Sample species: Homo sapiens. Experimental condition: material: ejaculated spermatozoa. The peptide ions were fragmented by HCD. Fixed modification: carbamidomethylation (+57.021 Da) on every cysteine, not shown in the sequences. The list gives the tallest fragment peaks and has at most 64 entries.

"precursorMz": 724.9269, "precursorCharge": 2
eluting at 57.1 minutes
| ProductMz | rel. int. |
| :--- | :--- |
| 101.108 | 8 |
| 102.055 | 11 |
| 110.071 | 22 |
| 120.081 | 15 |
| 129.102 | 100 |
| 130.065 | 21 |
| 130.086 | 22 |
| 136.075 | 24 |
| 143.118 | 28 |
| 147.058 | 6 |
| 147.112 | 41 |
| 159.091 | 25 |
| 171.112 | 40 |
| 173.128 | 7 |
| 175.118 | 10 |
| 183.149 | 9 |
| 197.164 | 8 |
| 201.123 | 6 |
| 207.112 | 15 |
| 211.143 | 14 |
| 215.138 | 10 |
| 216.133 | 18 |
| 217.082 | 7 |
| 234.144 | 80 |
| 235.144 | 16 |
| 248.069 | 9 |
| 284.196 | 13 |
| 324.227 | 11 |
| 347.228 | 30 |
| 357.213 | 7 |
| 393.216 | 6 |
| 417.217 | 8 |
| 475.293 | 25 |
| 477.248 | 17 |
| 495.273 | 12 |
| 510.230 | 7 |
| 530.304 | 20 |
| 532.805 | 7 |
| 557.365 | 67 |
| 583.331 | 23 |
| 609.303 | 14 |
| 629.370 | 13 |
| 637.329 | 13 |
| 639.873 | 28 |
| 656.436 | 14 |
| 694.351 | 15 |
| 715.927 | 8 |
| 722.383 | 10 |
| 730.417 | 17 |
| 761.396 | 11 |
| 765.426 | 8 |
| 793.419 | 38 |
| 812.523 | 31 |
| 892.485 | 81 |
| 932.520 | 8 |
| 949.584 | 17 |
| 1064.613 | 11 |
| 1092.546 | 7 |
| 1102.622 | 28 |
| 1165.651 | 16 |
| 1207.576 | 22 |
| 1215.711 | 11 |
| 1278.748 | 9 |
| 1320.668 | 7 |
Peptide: AVITDHGVVPLLSK (confident, 99%)
Calculated mass: 1447.8399 Da | Backbone bonds with an ion: 12 of 13 | Source protein: Outer dynein arm-docking complex subunit 2 (ODAD2, Q5T2S8) | Protein's organism: Homo sapiens | Stretches of unproven order: A1-V2
Annotated peaks:
m/z 101.108: imm K
m/z 110.071: imm H
m/z 129.102: y1-H2O
m/z 130.086: y1-NH3
m/z 143.118: a2
m/z 147.112: y1
m/z 171.112: b2
m/z 173.128: int(LS-CO)
m/z 183.149: int(PL-CO)
m/z 201.123: int(LS)
m/z 211.143: int(PL)
m/z 215.138: int(IT)
m/z 216.133: y2-H2O
m/z 217.082: int(TD)
m/z 234.144: y2
m/z 284.196: b3
m/z 324.227: int(PLL)
m/z 347.228: y3
m/z 475.293: y9^2
m/z 495.273: b10^2
m/z 532.805: y10^2
m/z 557.365: y5
m/z 583.331: y11^2
m/z 637.329: b6
m/z 639.873: y12^2
m/z 656.436: y6
m/z 694.351: b7
m/z 715.927: parent-H2O^2
m/z 765.426: a8
m/z 793.419: b8
m/z 812.523: y8
m/z 892.485: b9
m/z 949.584: y9
m/z 1064.613: y10
m/z 1102.622: b11
m/z 1165.651: y11
m/z 1215.711: b12
m/z 1278.748: y12